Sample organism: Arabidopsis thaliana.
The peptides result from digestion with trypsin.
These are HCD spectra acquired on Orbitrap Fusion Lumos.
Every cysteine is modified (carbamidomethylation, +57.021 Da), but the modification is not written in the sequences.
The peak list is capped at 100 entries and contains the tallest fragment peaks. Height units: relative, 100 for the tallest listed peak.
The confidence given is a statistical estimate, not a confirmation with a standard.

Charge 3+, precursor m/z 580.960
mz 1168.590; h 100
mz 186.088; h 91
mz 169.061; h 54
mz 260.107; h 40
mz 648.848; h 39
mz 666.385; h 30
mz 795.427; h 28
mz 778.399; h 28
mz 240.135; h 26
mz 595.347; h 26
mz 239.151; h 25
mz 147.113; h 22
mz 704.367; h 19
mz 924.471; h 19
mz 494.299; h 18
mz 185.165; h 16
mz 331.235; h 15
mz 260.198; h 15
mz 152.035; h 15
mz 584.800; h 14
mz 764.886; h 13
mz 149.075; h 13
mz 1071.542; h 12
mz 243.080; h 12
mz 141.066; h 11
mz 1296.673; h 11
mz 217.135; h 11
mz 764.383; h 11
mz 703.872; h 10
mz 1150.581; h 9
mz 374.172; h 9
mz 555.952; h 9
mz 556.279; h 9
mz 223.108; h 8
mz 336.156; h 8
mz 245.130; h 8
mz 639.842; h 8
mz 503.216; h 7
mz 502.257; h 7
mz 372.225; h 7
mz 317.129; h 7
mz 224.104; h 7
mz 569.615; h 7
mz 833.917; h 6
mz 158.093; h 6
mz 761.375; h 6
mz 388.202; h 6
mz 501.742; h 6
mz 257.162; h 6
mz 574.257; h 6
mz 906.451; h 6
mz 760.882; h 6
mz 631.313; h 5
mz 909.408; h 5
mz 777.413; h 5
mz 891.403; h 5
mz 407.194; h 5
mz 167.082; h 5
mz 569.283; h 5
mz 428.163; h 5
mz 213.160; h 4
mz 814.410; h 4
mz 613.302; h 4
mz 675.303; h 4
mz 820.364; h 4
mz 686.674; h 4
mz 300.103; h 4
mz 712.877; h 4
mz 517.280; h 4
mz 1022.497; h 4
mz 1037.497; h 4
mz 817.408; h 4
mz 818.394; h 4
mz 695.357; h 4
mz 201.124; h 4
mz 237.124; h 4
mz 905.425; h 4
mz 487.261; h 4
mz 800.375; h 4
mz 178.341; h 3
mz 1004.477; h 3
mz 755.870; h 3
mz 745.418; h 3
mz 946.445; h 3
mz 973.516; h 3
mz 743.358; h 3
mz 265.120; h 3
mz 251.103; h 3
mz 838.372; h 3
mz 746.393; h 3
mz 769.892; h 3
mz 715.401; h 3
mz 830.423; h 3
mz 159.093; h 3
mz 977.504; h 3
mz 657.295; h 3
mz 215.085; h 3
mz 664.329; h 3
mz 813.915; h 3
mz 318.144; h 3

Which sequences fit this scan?
GQMQKPFEEATYALK 0.99

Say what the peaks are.
147.11	y1
158.09	a2
169.06	b2-17
186.09	b2
217.14	int(PF-28)
237.12	int(TY-28)
245.13	int(PF)
257.16	int(QK)
260.11	int(QM)
260.20	y2
265.12	int(TY)
300.10	b3-17
317.13	b3
318.14	int(ATY-18)
331.24	y3
336.16	int(ATY)
374.17	int(PFE)
388.20	int(MQK)
407.19	int(ATYA)
428.16	b4-17
494.30	y4
503.22	int(PFEE)
574.26	int(PFEEA)
584.80	y10^2
595.35	y5
639.84	y11-18^2
648.85	y11^2
666.39	y6
675.30	int(PFEEAT)
703.87	y12-18^2
704.37	y12-17^2
712.88	y12^2
769.89	y13-17^2
777.41	y7-18
778.40	y13^2
795.43	y7
800.38	b7-17
817.41	b7
833.92	y14-17^2
906.45	y8-18
924.47	y8
946.45	b8
1071.54	y9
1150.58	y10-18
1168.59	y10

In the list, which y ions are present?
y1, y2, y3, y4, y5, y6, y7, y8, y9, y10, y11, y12 and y13.

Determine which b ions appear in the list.
b2, b3, b7 and b8.